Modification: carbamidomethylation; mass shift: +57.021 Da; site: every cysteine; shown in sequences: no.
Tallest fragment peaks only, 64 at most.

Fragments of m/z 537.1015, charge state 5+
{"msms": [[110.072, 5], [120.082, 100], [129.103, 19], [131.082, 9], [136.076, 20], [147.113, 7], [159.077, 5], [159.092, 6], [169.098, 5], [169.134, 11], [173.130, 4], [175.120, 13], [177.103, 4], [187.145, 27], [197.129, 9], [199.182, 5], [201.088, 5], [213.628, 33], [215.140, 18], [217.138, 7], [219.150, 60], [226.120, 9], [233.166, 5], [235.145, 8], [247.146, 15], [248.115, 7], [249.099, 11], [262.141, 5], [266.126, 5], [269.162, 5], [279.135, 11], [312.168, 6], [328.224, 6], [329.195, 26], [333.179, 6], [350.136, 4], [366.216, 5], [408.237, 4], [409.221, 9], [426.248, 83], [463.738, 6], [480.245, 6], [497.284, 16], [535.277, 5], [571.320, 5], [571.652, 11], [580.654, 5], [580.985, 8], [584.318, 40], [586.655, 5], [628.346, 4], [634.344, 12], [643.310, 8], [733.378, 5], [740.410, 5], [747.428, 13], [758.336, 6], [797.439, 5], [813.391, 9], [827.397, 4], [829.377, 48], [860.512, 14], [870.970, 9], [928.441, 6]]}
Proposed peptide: QHNLTRPEGPKPVVGFIAGVSAPPGR
How sure: good, 90%
Other contenders: none found
Modified residues: none
Molecular formula: C120H193N37O33
Theoretical neutral mass: 2680.4562 Da
Precursor mass error: +5.6 ppm
Share of listed intensity explained: 50%
Bonds covered: 8 of 25
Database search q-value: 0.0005
Protein: Succinate--CoA ligase [ADP-forming] subunit alpha, mitochondrial (LSC1, Q5A8X6)
Taxon: Candida albicans
Precursor neutral mass: 2680.471 Da
Stretches of unproven order: Q1-H2, N3-F16, I17-A18, G19-V20, P24-G25
Explained peaks:
- imm(F), 120.082
- y4, 426.248
- y6, 584.318
- y4++, 213.628
- y3, 329.195
- y5, 497.284
- y1, 175.120
- b2-NH3, 249.099
- internal PV-CO, 169.134
- y4-NH3, 409.221
- internal SA-CO, 131.082
- b16-NH3++, 870.970
- internal PV, 197.129
- b2-H2O, 248.115
- y3-NH3, 312.168
- b8-NH3++, 480.245
- internal AP, 169.098
- b16+++, 586.655
- b15-NH3++, 797.439
- y8, 740.410
- imm(H), 110.072
- b2, 266.126
- internal SA, 159.077
- b6-NH3, 733.378
- y4-H2O, 408.237
Likely also present: TLLIVVSSDK, charge 2, m/z 537.83; its peaks: y1 147.113, b2 215.140, y2 262.141, b3 328.224, y5 535.277, y6 634.344, y7 747.428, y8 860.512

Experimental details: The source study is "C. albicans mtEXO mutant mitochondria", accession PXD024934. The sample originates from Candida albicans. Recorded for this sample: material: isolated mitochondria; extract: FASP trypsin digest. The peptides result from digestion with trypsin. How were the spectra acquired? On LTQ Orbitrap Elite, using HCD.